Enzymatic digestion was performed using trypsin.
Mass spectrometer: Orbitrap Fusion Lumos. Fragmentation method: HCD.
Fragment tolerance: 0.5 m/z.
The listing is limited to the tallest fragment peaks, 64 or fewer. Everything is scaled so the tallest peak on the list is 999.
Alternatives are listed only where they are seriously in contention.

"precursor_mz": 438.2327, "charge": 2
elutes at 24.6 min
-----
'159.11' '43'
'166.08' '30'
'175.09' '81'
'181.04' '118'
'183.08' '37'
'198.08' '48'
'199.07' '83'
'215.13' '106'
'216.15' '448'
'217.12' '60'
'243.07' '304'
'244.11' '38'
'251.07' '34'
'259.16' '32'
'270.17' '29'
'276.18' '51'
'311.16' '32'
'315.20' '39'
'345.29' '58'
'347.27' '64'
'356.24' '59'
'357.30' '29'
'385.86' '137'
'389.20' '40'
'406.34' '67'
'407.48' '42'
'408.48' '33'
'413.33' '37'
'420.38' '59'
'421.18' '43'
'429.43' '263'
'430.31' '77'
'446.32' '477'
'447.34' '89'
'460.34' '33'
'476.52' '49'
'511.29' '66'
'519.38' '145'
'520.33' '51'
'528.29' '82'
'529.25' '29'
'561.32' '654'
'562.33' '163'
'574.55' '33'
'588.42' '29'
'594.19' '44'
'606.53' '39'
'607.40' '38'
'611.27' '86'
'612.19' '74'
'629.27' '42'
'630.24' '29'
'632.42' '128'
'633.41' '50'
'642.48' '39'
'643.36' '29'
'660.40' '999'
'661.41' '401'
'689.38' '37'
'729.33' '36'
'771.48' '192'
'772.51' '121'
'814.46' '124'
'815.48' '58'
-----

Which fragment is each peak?
  175.09 y1
  276.18 y2
  389.20 y3
  446.32 y4
  561.32 y5
  660.40 y6
  216.15 b2
  315.20 b3
  259.16 y2-NH3
  642.48 y6-H2O
  771.48 y7-NH3
  385.86 y7-H2O^2
  198.08 b2-H2O
  199.07 b2-NH3
  429.43 prec-H2O^2
  447.34 y4+i
  562.33 y5+i
  661.41 y6+i
  772.51 y7-NH3+i

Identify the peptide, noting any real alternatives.
- SQVDGLTR [99%]

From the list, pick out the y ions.
y1, y2, y3, y4, y5 and y6.

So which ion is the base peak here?
The peak at m/z 660.40 comes from y6, that is, the last 6 residues (VDGLTR), charge 1+.

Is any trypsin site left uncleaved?
No missed sites.